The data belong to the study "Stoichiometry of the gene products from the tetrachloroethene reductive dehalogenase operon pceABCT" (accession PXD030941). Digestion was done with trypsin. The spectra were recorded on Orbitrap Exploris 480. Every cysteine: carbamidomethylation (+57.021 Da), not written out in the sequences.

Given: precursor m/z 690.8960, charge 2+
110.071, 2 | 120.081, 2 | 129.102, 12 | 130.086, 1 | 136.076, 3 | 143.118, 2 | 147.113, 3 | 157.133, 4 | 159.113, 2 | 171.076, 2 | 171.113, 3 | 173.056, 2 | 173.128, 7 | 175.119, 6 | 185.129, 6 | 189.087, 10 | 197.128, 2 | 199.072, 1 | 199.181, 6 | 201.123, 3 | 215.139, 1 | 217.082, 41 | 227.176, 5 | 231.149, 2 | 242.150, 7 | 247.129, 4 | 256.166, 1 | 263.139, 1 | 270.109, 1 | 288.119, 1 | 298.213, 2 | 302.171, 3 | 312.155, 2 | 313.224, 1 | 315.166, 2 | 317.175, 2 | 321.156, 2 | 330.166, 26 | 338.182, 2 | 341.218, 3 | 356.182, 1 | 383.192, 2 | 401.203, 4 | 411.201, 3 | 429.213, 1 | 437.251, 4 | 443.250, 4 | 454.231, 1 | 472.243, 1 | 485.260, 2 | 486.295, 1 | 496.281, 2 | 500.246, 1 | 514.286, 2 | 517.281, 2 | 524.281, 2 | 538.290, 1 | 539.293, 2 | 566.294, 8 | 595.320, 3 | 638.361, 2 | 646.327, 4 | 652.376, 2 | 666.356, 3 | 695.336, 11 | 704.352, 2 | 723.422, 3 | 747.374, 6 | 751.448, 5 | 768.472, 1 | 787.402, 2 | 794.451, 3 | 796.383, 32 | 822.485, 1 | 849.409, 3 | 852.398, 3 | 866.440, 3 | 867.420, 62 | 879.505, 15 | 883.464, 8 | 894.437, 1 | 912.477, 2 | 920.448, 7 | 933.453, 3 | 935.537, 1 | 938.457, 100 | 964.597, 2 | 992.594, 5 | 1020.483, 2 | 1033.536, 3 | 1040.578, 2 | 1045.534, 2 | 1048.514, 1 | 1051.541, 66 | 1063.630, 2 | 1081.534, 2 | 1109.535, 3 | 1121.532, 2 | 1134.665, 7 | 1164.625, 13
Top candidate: GALVKPGQQLAALD
Conf.: fairly high
Molecular formula: C61H105N17O19 | Calculated mass: 1379.7773 Da | Error: +0.1 ppm | Backbone bonds with an ion: 8 of 13 | Cleavage: one end was not made by the enzyme | Stretches of unproven order: G1-L3, P6-Q8, L13-D14
Ion assignments:
- b9, 879.505
- b3, 242.150
- b12, 1134.665
- b10, 992.594
- b8, 751.448
- y2, 247.129
- b4, 341.218
- y10, 1040.578
- b11, 1063.630
- a10, 964.597
- y9, 912.477
- a4, 313.224